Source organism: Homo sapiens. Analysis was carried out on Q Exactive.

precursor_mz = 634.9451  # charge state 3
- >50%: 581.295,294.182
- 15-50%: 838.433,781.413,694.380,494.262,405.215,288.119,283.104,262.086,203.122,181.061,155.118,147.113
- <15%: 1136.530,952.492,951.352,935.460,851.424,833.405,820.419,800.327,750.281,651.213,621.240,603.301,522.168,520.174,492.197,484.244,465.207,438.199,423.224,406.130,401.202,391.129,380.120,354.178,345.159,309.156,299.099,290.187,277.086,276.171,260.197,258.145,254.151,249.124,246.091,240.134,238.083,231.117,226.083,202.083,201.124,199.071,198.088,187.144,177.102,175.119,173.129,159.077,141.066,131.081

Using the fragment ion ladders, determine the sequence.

Precursor m/z 634.9451 at 3+ works out to 1901.813 Da neutral mass.

Reading the y ions from the C-terminus, with water plus a proton (19.018) as the start:
y1 147.113: +128.095 = K
y2 294.182: +147.069 = F
y3 423.224: +129.042 = E
y4 494.262: +71.038 = A
y5 581.295: +87.033 = S
y6 694.380: +113.085 = L/I
y7 781.413: +87.033 = S
y8 838.433: +57.020 = G
Delta (MH+ - last y): 1064.39 = a gap, not read here

From the N-terminus, the b series, with one proton (1.007) as its origin:
b2 231.117: +230.110 = perhaps E + T, or M + V (order unknown)
b3 345.159: +114.042 = N
b4 492.197: +147.038 = M(+15.99)
b5 621.240: +129.043 = E
b6 750.281: +129.041 = E
b8 951.352: +201.071 = perhaps N + S (order unknown)

The complement of y 838.433 lies 114.04 from b 951.352: N

These singly charged ions give only part of the sequence: [gap 230.110]NM(+15.99)EE[gap 201.071]NGSLSAEFK. Leu and Ile weigh the same, so both are written L.

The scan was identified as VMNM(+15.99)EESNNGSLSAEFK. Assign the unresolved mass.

- VM: calculated 230.109, observed 230.110
- SN: calculated 201.075, observed 201.071
The whole peptide comes to 1901.814 Da, against 1901.813 measured.

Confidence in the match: 99%
Labelled peaks: 131.081: int. SA-28 | 141.066: int. SA-18 | 147.113: y1 | 159.077: int. SA | 173.129: int. SL-28 | 201.124: int. SL | 202.083: int. SN | 203.122: a2 | 231.117: b2 | 240.134: int. GSL-18 | 246.091: int. MN | 258.145: int. GSL | 262.086: int. NM(+15.99) | 276.171: y2-18 | 277.086: int. M(+15.99)E | 288.119: int. SAE | 294.182: y2 | 345.159: b3 | 391.129: int. NM(+15.99)E | 401.202: int. LSAE | 405.215: y3-18 | 406.130: int. M(+15.99)EE | 423.224: y3 | 492.197: b4 | 494.262: y4 | 520.174: int. NM(+15.99)EE | 522.168: int. MNM(+15.99)E | 581.295: y5 | 621.240: b5 | 694.380: y6 | 750.281: b6 | 781.413: y7 | 820.419: y8-18 | 838.433: y8 | 935.460: y9-17 | 951.352: b8 | 1136.530: y11-17